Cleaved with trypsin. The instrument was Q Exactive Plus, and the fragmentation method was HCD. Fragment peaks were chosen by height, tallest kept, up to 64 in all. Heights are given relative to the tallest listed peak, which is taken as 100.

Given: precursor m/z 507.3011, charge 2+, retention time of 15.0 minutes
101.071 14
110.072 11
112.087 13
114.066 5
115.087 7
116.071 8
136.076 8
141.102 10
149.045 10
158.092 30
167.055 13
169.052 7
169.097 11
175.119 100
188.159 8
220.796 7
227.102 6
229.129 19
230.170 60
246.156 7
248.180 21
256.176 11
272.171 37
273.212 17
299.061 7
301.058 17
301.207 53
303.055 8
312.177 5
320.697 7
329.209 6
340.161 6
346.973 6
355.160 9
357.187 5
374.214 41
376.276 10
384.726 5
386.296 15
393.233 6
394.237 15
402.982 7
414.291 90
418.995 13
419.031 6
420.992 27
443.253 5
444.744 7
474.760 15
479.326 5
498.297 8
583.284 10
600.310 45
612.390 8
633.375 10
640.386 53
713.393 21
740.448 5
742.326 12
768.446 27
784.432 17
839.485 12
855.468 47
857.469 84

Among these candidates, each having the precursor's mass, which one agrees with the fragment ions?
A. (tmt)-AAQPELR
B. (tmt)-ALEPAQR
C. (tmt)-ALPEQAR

(tmt)-ALPEQAR, labeled C.

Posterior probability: 0.98
Ions assigned:
- 101.071: immonium Q
- 112.087: immonium R-NH3
- 158.092: y1-NH3
- 175.119: y1
- 227.102: int(PE)
- 229.129: y2-NH3
- 230.170: whole tag
- 246.156: y2
- 273.212: a1
- 301.207: b1
- 355.160: int(PEQ)
- 357.187: y3-NH3
- 374.214: y3
- 386.296: a2
- 414.291: b2
- 498.297: prec-H2O++
- 583.284: y5-NH3
- 600.310: y5
- 612.390: a4
- 640.386: b4
- 713.393: y6
- 740.448: a5
- 768.446: b5
- 839.485: b6